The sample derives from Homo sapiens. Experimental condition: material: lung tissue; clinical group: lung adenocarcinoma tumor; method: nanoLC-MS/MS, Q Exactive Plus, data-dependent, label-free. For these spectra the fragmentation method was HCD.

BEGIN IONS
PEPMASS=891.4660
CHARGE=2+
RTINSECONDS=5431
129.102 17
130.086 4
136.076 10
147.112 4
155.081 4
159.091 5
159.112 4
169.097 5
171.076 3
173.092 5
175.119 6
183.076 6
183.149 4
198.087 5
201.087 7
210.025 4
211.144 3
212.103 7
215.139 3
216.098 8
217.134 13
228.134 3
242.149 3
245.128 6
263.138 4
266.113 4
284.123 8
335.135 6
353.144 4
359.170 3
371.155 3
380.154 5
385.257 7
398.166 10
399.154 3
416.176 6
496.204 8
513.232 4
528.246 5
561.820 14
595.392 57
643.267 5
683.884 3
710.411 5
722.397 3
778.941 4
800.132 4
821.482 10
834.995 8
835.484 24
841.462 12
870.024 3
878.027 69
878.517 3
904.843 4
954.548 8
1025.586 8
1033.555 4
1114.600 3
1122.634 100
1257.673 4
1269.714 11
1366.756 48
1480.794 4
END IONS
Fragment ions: 175.119 -> y1 +R; 385.257 -> y3 +PL; 595.392 -> y5 +PL; 710.411 -> y6 +D; 841.462 -> y7 +M; 954.548 -> y8 +I; 1025.586 -> y9 +A; 1122.634 -> y10 +P; 561.820 -> y10++; 1269.714 -> y11 +F; 1366.756 -> y12 +P; 683.884 -> y12++; 1480.794 -> y13 +N; 201.087 -> b2 +EA; 416.176 -> b4 +TN; 513.232 -> b5 +P; 183.076 -> b2-H2O; 284.123 -> b3-H2O; 398.166 -> b4-H2O; 399.154 -> b4-NH3; 496.204 -> b5-NH3; 643.267 -> b6-NH3; 173.092 -> a2; 169.097 -> internal PA; 183.149 -> internal PL-CO; 198.087 -> internal TN-H2O; 211.144 -> internal PL; 212.103 -> internal NP; 216.098 -> internal TN; 217.134 -> internal PF-CO; 245.128 -> internal PF; 359.170 -> internal NPF; 528.246 -> internal PAIMD
Matches:
#1 EATNPFPAIMDPLPLR [near certain]
Modified residues: none | Molecular formula: C81H128N20O23S | Theoretical neutral mass: 1780.9182 Da | Precursor error: -0.4 ppm | Backbone bonds with an ion: 12 of 15 | Neutral mass: 1780.917 Da | Residues the ladder does not order: E1-A2, P12-L13, P14-L15